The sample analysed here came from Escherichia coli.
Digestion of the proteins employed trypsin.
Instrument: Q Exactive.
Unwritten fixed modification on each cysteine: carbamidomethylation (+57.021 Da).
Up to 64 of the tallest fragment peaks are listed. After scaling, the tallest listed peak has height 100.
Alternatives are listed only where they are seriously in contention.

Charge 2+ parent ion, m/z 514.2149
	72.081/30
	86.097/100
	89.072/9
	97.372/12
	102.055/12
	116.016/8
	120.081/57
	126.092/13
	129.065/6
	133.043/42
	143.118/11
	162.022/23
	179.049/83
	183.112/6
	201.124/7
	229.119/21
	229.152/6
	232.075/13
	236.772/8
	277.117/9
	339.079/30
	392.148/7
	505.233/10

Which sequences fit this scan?
1. LDFELACC [0.99]

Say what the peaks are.
Imm-L/I 86.10
Imm-E 102.06
Imm-F 120.08
Imm-C(cam) 133.04
y1 179.05
a2 201.12
b2 229.12
int(AC) 232.08
int(FE) 277.12
y2 339.08
int(DFE) 392.15
b4 505.23

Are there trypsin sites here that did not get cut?
Count: 0.

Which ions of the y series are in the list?
y1 and y2.

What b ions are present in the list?
b2 and b4.

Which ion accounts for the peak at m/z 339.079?
The identity of the m/z 339.079 peak is y2: the last 2 residues (CC), charge 1+.